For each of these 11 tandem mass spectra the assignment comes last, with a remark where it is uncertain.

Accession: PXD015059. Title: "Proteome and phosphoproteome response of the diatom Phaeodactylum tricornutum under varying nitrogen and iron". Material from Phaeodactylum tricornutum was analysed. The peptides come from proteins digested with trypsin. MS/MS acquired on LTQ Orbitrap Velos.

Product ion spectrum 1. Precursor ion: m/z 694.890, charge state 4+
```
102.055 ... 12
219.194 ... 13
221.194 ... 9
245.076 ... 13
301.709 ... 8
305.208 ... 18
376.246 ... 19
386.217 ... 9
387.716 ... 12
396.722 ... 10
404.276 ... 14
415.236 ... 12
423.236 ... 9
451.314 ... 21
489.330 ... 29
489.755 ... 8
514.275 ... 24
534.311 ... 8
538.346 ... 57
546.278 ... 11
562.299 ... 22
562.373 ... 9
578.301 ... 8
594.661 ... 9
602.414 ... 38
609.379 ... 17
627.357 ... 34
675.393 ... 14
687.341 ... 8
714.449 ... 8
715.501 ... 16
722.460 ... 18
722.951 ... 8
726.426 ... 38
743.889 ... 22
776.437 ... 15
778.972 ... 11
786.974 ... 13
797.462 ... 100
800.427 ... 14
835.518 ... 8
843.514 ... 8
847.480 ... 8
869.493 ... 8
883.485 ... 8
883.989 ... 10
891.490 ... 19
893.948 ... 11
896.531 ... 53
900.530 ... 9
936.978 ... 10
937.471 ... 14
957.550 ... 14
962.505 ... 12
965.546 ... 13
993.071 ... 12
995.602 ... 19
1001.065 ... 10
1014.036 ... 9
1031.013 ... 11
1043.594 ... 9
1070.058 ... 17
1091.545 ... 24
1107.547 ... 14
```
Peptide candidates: unidentified

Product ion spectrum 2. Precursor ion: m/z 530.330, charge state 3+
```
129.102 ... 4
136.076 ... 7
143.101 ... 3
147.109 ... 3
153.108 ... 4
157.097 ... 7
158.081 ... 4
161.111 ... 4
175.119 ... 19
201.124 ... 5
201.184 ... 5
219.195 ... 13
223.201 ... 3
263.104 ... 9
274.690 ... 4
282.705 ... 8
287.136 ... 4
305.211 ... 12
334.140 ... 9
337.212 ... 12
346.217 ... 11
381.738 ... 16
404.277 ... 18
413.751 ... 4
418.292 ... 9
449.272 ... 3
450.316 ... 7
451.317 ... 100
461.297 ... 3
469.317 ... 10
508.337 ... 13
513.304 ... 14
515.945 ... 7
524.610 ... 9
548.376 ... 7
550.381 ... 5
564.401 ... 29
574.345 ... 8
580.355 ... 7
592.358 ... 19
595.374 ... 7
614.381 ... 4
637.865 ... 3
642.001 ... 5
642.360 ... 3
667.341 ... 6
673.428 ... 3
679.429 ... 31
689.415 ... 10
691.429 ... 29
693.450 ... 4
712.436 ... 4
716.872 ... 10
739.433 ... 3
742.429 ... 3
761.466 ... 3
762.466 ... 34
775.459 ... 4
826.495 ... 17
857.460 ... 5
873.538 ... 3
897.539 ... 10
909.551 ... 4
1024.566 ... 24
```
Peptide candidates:
1. (+304.21)-VSTVAFDIK(+304.21) picked at isotope +1 (firm)
Labelled peaks: int. TV at 201.124, int. FD at 263.104, y2++ at 282.705, whole tag at 305.211, int. AFD at 334.140, b1 at 404.277, y4++ at 413.751, y5++ at 449.272, y1 at 451.317, y2 at 564.401, b3-H2O at 574.345, b3 at 592.358, b4-H2O at 673.428, y3 at 679.429, b4 at 691.429, b5 at 762.466, y4 at 826.495, y5 at 897.539, b7 at 1024.566

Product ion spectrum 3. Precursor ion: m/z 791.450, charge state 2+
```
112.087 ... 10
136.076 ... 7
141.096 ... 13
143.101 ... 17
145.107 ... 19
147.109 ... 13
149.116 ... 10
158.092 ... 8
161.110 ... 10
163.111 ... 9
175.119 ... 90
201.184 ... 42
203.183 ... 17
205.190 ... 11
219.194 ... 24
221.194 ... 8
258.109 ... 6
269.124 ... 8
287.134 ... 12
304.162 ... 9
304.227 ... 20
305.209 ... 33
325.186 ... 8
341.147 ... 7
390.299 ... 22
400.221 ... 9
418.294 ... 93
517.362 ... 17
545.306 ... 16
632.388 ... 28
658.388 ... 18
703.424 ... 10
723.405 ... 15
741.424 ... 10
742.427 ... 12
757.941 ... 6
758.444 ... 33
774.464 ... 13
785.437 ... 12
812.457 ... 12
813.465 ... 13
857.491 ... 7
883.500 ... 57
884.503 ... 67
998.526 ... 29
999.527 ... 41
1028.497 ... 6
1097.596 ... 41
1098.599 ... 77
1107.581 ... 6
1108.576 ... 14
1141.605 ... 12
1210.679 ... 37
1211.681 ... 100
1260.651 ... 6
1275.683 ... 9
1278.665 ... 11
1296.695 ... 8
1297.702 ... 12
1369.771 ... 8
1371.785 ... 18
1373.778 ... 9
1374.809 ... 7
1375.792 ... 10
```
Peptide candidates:
1. (+304.21)-IVDAAM(+15.99)LGAIER picked at isotope +3 (firm)
Labelled peaks: imm R-NH3 at 112.087, y1-NH3 at 158.092, y1 at 175.119, int. DAA at 258.109, y2-NH3 at 287.134, y2 at 304.162, whole tag at 305.209, a1 at 390.299, y3-NH3 at 400.221, b1 at 418.294, b2 at 517.362, y5 at 545.306, b3 at 632.388, y6 at 658.388, b4 at 703.424, y7-CH4SO at 741.424, y7-CH4SO iso1 at 742.427, parent-CH4SO++ at 757.941, parent-CH4SO++ iso1 at 758.444, b5 at 774.464, y8-CH4SO at 812.457, y8-CH4SO iso1 at 813.465, y9-CH4SO at 883.500, y9-CH4SO iso1 at 884.503, y10-CH4SO at 998.526, y10-CH4SO iso1 at 999.527, y11-CH4SO at 1097.596, y11-CH4SO iso1 at 1098.599

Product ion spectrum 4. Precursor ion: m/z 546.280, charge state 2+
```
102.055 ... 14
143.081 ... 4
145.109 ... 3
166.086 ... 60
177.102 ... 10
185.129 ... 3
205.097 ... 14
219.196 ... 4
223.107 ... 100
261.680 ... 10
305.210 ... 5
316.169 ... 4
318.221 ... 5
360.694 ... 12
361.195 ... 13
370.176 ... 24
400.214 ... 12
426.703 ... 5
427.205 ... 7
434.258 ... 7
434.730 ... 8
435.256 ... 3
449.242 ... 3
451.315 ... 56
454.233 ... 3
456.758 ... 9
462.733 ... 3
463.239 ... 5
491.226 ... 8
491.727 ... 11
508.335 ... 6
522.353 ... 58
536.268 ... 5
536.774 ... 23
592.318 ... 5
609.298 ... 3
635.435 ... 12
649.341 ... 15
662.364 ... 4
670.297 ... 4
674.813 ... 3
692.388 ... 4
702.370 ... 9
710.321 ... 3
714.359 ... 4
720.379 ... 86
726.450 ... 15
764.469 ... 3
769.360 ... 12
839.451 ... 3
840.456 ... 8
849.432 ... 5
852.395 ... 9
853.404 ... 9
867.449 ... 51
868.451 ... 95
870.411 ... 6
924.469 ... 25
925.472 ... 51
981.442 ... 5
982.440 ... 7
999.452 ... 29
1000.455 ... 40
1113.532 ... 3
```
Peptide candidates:
1. (+304.21)-EGTGAFGF picked at isotope +2 (firm)
Labelled peaks: imm E at 102.055, y1 at 166.086, y2-H2O at 205.097, y2 at 223.107, whole tag at 305.210, y3 at 370.176, b1 at 434.258, parent-H2O++ at 536.268, parent-H2O++ iso1 at 536.774, b3 at 592.318, b4 at 649.341, a5 at 692.388, b5-H2O at 702.370, b5 at 720.379, a6 at 839.451, a6 iso1 at 840.456, b6-H2O at 849.432, b6 at 867.449, b6 iso1 at 868.451, b7 at 924.469, b7 iso1 at 925.472

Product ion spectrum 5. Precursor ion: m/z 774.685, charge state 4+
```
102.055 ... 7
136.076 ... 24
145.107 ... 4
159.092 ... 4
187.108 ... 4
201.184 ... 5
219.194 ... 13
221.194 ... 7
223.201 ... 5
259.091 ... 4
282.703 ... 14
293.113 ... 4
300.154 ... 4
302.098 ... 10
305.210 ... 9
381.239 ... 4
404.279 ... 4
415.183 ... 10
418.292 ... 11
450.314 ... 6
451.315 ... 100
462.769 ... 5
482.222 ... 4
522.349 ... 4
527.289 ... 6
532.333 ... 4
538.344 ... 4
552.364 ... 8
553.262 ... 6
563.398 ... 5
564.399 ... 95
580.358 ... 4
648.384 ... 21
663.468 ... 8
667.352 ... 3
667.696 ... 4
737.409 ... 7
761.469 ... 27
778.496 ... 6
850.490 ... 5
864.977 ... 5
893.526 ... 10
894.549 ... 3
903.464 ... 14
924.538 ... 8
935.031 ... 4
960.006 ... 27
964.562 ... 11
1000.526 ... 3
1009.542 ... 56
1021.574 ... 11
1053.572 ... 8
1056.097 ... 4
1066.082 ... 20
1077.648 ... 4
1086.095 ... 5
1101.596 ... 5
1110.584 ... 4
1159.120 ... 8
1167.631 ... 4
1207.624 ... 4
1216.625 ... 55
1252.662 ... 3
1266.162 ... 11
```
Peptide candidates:
1. (+304.21)-ITEIYEGTSEIQHLVIAN(+0.98)DVLK(+304.21) picked at isotope +1 (good)
Labelled peaks: imm E at 102.055, imm Y at 136.076, y2++ at 282.703, int. YE at 293.113, int. IAN(+0.98) at 300.154, int. AN(+0.98)D at 302.098, whole tag at 305.210, y4-NH3++ at 381.239, int. IAN(+0.98)D at 415.183, b1 at 418.292, y1 at 451.315, y2 at 564.399, y8-NH3++ at 580.358, b3 at 648.384, y3 at 663.468, b4 at 761.469, y4 at 778.496, y5 at 893.526, b13++ at 903.464, b5 at 924.538, b14++ at 960.006, y6 at 964.562, b15-H2O++ at 1000.526, b15++ at 1009.542, y16++ at 1021.574, b6 at 1053.572, b16++ at 1066.082, y7 at 1077.648, y17++ at 1086.095, b17++ at 1101.596, b7 at 1110.584, b18++ at 1159.120, y18++ at 1167.631, b19-H2O++ at 1207.624, b19++ at 1216.625, b20++ at 1266.162

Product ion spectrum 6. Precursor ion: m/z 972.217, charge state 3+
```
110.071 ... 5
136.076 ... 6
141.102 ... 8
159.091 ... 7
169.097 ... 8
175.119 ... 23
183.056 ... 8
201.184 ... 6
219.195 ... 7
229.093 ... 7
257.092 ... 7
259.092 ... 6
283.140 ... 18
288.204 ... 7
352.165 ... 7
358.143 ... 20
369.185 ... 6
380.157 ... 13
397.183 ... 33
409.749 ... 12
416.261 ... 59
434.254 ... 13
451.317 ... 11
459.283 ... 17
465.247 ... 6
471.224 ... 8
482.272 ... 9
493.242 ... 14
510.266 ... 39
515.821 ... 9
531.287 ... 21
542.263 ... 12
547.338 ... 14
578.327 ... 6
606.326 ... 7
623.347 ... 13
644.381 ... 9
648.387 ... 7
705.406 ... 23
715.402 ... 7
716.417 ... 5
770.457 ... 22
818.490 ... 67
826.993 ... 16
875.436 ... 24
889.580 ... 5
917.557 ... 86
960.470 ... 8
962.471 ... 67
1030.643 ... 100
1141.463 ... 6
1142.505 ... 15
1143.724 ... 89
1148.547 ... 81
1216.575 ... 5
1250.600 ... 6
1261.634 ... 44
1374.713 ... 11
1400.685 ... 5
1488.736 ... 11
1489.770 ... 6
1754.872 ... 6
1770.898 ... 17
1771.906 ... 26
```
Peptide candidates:
1. (+304.21)-EITGLVLLPANNLLWSC(+57.02)AIDGAIR picked at isotope +1 (firm)
Labelled peaks: int. PA-CO at 141.102, imm W at 159.091, int. PA at 169.097, y1 at 175.119, int. NN at 229.093, int. PAN at 283.140, y2 at 288.204, int. PANN at 397.183, y4 at 416.261, b1 at 434.254, int. PANNL at 510.266, y5 at 531.287, b2 at 547.338, int. PANNLL at 623.347, b3 at 648.387, b4 at 705.406, y7 at 715.402, b5 at 818.490, y8 at 875.436, b6 at 917.557, y9 at 962.471, b7 at 1030.643, b8 at 1143.724, y10 at 1148.547, y11 at 1261.634, y12 at 1374.713, y16 at 1770.898, y16 iso1 at 1771.906

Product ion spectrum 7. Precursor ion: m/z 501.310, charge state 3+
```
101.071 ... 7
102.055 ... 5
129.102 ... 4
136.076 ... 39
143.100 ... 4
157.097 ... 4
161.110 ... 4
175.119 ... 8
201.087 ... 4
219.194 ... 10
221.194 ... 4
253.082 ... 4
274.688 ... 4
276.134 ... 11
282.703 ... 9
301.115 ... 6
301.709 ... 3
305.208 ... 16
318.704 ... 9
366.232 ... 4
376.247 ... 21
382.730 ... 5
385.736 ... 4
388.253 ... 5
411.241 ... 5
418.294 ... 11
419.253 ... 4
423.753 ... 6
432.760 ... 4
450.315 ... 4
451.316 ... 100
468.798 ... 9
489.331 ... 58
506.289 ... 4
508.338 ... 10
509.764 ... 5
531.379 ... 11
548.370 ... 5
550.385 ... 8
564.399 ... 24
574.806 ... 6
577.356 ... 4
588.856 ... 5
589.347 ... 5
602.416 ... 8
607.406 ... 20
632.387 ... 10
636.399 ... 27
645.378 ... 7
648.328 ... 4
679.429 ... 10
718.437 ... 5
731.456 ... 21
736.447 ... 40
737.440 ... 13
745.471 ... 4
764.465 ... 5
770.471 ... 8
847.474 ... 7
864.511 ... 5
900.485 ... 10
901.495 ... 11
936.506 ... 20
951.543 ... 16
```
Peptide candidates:
1. (+304.21)-ALFQGDLK(+304.21) picked at isotope +2 (firm)
Labelled peaks: imm Q at 101.071, int. FQ at 276.134, y2++ at 282.703, int. QGD at 301.115, b1 at 376.247, y5-H2O++ at 423.753, y5++ at 432.760, y1 at 451.316, b2 at 489.331, y6++ at 506.289, y2 at 564.399, b3 at 636.399, y3 at 679.429, y4-H2O at 718.437, y4 at 736.447, b4 at 764.465, y5-NH3 at 847.474, y5 at 864.511, b6 at 936.506

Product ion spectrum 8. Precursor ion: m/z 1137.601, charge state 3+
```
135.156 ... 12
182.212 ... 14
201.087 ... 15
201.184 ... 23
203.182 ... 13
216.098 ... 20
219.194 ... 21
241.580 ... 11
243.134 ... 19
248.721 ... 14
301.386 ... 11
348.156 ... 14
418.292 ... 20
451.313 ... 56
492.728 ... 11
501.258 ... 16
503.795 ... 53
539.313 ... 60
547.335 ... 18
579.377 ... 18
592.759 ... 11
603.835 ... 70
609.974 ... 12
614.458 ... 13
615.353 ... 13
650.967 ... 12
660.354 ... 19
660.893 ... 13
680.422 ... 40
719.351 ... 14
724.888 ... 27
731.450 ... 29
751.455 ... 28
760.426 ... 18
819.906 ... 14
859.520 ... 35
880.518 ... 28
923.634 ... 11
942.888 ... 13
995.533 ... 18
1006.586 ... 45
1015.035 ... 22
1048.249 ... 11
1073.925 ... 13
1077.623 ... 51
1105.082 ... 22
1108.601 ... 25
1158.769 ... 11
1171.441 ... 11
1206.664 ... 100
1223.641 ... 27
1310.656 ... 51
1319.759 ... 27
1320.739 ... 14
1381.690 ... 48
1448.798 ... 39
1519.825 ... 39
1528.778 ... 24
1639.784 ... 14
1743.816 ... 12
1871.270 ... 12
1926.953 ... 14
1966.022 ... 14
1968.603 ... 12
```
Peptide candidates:
1. (+304.21)-LELAQFAELEAFSQFASDLDEATQK(+304.21) picked at isotope +1 (firm)
Labelled peaks: int. AE at 201.087, int. SQ at 216.098, int. EL at 243.134, int. FAE at 348.156, b1 at 418.292, y1 at 451.313, b2 at 547.335, y2 at 579.377, y3 at 680.422, b4 at 731.450, y4 at 751.455, y12-H2O++ at 819.906, b5 at 859.520, y5 at 880.518, y6 at 995.533, b6 at 1006.586, b7 at 1077.623, y7 at 1108.601, b8 at 1206.664, y8 at 1223.641, y9 at 1310.656, b9 at 1319.759, y10 at 1381.690, b10 at 1448.798, b11 at 1519.825, y11 at 1528.778, y12-NH3 at 1639.784

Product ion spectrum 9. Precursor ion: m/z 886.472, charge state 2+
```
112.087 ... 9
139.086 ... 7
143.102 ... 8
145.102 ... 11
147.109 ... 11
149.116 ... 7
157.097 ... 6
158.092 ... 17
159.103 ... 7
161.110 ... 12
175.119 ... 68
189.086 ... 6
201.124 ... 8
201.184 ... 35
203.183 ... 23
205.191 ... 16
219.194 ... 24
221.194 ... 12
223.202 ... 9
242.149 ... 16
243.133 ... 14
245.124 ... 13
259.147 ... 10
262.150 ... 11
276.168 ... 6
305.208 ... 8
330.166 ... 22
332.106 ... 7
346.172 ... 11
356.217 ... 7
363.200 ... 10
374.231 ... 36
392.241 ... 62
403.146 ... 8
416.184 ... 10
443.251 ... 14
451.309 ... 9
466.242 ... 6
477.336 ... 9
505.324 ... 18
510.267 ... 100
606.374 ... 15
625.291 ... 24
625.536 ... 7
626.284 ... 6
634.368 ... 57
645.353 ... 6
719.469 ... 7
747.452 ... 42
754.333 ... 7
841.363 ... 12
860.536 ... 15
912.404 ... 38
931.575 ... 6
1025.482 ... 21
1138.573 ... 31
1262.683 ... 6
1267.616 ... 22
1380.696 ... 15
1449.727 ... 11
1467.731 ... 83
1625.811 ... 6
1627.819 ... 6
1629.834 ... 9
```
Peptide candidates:
1. (+304.21)-SLELIASEN(+0.98)FTSR (firm)
Labelled peaks: imm R-NH3 at 112.087, y1-NH3 at 158.092, y1 at 175.119, int. TS at 189.086, int. LE at 243.133, y2-NH3 at 245.124, y2 at 262.150, int. SEN(+0.98) at 332.106, y3-NH3 at 346.172, int. LEL at 356.217, y3 at 363.200, b1 at 392.241, int. ASEN(+0.98) at 403.146, a2 at 477.336, b2 at 505.324, y4 at 510.267, a3 at 606.374, y5 at 625.291, b3 at 634.368, b4 at 747.452, y6 at 754.333, y7 at 841.363, b5 at 860.536, y8 at 912.404, b6 at 931.575, y9 at 1025.482, y10 at 1138.573, b9 at 1262.683, y11 at 1267.616, y12 at 1380.696

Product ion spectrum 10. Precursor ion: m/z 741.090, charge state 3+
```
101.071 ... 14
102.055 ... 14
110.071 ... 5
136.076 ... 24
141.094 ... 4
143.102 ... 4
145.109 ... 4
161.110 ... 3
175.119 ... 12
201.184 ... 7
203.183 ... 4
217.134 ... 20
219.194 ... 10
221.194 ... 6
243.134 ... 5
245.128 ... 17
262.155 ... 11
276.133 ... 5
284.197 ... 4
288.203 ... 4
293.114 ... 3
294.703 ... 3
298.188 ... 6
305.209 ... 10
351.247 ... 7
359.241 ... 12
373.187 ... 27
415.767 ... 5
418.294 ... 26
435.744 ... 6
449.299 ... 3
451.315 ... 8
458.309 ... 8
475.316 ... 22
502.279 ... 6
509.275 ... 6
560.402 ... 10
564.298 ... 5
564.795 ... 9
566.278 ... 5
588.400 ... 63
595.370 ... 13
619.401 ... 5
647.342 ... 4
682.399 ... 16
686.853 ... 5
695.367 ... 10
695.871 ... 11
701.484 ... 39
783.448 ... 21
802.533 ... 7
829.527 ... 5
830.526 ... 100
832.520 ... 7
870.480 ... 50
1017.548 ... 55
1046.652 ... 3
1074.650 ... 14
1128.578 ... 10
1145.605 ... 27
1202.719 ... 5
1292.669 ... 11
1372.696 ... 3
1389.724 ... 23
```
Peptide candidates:
1. (+304.21)-LGLLEPFQFSTSHVALR picked at isotope +2 (firm)
Labelled peaks: imm Q at 101.071, imm E at 102.055, imm H at 110.071, y1 at 175.119, int. PF-CO at 217.134, int. LE at 243.134, int. PF at 245.128, int. FQ at 276.133, int. GLL at 284.197, y2 at 288.203, y5++ at 298.188, y3 at 359.241, int. PFQ at 373.187, b1 at 418.294, y8++ at 435.744, y4 at 458.309, b2 at 475.316, y9++ at 509.275, a3 at 560.402, y10-H2O++ at 564.298, y10-NH3++ at 564.795, b3 at 588.400, y5 at 595.370, y6 at 682.399, y12-NH3++ at 686.853, y12++ at 695.367, y12++ iso1 at 695.871, b4 at 701.484, y7 at 783.448, a5 at 802.533, b5 at 830.526, y8 at 870.480, y9 at 1017.548, a7 at 1046.652, b7 at 1074.650, y10-NH3 at 1128.578, y10 at 1145.605, b8 at 1202.719, y11 at 1292.669, y12-NH3 at 1372.696, y12 at 1389.724

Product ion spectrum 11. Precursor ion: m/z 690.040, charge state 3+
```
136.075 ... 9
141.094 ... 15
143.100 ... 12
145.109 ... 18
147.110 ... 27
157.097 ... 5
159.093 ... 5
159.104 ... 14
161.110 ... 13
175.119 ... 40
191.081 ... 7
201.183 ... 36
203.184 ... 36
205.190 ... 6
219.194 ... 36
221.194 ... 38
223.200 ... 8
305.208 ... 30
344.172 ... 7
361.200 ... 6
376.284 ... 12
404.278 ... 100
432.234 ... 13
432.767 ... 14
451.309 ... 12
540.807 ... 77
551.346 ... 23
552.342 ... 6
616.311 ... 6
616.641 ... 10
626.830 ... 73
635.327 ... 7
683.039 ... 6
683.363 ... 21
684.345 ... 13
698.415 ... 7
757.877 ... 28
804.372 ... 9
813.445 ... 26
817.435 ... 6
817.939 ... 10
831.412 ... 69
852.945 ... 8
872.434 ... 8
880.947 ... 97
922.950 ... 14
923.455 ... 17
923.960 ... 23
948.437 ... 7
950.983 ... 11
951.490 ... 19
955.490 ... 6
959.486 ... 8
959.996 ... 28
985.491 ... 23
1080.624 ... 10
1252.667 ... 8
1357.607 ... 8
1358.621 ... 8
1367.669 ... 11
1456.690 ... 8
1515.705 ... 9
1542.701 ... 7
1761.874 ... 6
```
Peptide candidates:
1. (+304.21)-VFFDGDSEK(+304.21)AWR picked at isotope +3 (firm)
Labelled peaks: imm W at 159.093, y1 at 175.119, y2-NH3 at 344.172, y2 at 361.200, a1 at 376.284, b1 at 404.278, y3 at 432.234, y4++ at 432.767, y6++ at 540.807, b2 at 551.346, y8++ at 626.830, parent-H2O+++ at 683.039, parent-NH3+++ at 683.363, y9++ at 684.345, b3 at 698.415, y10++ at 757.877, b4 at 813.445, b9++ at 817.435, b9++ iso1 at 817.939, y11++ at 831.412, b10++ at 852.945, b6 at 985.491, y6 at 1080.624, y8 at 1252.667, y9 at 1367.669